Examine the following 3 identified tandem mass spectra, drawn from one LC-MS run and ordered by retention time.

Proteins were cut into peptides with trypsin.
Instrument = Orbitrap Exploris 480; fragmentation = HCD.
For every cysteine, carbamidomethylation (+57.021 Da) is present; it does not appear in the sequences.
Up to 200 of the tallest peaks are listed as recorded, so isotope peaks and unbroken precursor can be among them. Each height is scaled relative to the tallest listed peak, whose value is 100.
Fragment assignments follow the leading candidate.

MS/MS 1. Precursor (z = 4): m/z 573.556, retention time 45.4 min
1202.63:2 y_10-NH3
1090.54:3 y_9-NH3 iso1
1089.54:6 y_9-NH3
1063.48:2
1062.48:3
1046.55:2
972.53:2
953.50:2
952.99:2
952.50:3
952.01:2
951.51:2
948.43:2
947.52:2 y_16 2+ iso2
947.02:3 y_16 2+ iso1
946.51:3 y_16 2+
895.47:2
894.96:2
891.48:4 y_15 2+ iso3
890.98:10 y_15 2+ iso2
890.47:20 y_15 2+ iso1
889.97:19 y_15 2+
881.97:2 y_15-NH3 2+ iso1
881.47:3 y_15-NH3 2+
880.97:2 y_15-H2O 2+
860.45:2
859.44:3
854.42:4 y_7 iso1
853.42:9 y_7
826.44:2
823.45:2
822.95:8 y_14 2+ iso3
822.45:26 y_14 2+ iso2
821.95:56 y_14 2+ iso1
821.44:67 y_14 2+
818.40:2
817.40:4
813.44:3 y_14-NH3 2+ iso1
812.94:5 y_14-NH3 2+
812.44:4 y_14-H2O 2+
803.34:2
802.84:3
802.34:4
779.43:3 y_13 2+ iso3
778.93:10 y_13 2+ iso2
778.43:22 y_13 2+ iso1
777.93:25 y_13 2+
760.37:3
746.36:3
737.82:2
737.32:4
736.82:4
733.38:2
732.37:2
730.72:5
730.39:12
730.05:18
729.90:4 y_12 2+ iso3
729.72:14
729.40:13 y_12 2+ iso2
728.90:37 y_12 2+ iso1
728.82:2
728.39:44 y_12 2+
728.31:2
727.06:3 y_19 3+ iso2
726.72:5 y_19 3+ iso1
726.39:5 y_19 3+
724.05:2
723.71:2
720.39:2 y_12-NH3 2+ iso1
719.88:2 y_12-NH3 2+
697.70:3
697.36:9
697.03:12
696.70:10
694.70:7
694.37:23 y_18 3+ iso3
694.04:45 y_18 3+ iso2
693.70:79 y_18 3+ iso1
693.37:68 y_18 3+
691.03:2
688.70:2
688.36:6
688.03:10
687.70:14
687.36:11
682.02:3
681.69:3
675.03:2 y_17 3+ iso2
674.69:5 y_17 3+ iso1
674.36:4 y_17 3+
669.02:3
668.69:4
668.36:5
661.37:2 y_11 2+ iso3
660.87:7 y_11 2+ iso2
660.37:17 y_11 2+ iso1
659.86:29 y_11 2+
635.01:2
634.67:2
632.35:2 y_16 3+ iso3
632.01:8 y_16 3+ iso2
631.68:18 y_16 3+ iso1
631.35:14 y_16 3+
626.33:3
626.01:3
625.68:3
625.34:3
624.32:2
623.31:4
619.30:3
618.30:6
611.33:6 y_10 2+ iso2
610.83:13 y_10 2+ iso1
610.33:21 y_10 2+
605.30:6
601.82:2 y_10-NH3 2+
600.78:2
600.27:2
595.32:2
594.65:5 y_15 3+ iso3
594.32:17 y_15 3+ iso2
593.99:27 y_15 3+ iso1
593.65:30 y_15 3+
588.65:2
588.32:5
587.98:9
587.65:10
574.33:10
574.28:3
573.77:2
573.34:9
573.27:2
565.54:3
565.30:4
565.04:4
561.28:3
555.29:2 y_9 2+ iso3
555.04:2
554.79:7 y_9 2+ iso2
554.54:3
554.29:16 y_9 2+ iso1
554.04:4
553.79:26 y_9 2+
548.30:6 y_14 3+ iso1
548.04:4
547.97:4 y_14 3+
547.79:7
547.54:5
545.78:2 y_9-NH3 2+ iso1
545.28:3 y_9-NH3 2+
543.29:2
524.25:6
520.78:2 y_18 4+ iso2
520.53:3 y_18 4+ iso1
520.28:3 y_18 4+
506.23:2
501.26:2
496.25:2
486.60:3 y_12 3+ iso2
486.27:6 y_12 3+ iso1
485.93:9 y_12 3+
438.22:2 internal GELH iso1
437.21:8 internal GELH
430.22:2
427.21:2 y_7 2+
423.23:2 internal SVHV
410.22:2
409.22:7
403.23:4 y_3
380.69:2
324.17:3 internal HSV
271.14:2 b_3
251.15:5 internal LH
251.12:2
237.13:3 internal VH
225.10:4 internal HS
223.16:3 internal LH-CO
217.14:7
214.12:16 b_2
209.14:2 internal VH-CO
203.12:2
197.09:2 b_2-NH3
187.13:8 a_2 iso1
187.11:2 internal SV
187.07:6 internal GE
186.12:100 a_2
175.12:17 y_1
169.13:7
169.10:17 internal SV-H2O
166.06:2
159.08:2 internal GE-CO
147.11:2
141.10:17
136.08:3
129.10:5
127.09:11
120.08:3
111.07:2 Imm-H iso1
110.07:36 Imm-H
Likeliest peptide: NVGELHSVHVIPRPHSEVER
Match probability: 99%
Also possible: none close

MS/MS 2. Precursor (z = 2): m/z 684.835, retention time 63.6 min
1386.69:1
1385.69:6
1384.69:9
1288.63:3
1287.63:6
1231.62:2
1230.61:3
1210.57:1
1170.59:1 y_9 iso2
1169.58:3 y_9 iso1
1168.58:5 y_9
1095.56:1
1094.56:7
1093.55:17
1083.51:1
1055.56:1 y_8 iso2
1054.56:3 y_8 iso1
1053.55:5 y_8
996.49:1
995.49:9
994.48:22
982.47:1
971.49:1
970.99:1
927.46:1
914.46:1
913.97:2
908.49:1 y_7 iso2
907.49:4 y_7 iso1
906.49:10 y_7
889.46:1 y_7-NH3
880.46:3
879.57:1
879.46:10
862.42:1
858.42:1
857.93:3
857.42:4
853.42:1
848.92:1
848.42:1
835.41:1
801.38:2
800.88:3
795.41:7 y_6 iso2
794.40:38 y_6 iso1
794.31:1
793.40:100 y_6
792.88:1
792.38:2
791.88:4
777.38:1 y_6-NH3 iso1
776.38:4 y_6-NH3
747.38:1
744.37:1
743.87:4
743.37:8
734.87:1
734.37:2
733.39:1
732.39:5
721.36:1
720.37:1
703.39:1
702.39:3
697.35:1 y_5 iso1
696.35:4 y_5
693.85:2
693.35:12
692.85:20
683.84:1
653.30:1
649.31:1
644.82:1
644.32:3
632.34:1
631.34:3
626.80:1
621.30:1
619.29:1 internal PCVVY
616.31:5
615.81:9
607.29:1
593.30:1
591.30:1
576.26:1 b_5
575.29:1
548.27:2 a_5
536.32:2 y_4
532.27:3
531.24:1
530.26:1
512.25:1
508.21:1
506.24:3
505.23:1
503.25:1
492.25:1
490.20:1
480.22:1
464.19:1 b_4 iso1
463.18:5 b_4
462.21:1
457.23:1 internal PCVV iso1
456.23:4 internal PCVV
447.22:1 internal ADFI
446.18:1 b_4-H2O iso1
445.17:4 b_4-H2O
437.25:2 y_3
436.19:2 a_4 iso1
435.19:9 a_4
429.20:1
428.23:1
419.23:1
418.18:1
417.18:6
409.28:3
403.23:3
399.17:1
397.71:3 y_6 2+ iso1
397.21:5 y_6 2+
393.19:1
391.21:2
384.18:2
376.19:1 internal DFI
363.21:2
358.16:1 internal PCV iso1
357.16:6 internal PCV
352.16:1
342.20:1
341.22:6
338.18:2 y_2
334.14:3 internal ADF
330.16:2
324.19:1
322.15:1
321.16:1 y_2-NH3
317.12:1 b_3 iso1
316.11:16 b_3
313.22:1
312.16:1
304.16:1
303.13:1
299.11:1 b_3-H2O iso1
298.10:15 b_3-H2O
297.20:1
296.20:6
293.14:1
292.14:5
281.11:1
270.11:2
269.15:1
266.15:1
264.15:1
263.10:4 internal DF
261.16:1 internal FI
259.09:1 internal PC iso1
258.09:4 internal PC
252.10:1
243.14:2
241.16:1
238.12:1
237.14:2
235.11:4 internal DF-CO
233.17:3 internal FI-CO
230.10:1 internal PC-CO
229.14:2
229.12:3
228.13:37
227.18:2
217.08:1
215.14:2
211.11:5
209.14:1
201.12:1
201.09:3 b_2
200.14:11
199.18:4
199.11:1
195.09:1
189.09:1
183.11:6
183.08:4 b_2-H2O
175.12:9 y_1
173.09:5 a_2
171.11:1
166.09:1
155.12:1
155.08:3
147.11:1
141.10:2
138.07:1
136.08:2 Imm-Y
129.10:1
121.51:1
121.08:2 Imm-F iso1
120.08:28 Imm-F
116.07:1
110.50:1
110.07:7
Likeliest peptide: EADFIPCVVYR
Match probability: 99%
Also possible: none close
Further peaks fit a co-eluting peptide: INIIDTPGHVDFTVEVER (3+, m/z 685.36): b_2 228.13, y_2 304.16, b_3 341.22, y_3 403.23, y_4 532.27, y_5 631.34, y_6 732.39, y_7 879.46, y_8 994.48, y_9 1093.55, y_10 1230.61, y_11 1287.63, y_12 1384.69

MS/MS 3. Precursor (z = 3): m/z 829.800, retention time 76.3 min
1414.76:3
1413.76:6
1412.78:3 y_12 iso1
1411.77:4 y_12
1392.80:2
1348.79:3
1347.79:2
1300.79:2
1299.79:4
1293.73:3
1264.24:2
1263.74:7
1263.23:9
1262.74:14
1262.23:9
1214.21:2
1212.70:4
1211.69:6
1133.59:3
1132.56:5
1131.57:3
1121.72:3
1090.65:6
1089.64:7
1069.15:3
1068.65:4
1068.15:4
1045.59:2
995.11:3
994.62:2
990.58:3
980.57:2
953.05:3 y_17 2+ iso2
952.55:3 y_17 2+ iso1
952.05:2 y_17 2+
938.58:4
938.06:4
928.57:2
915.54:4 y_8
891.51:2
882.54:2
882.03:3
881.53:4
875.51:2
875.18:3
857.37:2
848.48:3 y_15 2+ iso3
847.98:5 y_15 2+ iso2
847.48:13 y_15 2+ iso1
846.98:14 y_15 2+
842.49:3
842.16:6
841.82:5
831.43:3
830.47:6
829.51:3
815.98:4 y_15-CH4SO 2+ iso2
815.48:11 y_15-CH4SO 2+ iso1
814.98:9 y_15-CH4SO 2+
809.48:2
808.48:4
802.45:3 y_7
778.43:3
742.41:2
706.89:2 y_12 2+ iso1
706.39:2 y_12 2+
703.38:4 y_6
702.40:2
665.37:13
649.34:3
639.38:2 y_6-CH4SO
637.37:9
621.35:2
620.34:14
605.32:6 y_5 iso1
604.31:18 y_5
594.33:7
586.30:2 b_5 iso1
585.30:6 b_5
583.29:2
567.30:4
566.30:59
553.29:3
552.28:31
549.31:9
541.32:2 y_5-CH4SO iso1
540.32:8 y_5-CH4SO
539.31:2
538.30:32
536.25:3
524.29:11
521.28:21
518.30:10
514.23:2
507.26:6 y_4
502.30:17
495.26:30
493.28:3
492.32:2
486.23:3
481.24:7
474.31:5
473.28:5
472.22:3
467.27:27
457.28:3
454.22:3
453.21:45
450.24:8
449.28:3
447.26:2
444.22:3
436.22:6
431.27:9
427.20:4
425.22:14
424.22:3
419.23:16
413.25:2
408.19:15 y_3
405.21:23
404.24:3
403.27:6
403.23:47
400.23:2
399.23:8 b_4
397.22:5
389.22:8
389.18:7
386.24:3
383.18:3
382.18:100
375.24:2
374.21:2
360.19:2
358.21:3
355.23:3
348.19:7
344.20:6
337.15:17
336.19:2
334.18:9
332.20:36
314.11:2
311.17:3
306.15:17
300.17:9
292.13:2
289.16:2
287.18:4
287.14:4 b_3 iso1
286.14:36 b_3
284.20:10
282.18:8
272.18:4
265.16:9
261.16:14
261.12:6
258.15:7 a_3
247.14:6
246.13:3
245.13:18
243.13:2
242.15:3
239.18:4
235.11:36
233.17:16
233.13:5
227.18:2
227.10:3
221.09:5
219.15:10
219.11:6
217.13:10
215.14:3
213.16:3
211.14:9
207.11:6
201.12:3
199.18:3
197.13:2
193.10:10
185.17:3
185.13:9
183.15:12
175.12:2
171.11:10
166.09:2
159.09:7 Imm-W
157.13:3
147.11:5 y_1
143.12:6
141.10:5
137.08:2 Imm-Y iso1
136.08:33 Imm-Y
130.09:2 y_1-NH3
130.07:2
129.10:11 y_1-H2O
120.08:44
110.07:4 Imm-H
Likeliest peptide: DGIIWPIPIAPYHVIVVPVNM(ox)K
Match probability: 90%
Also possible: none close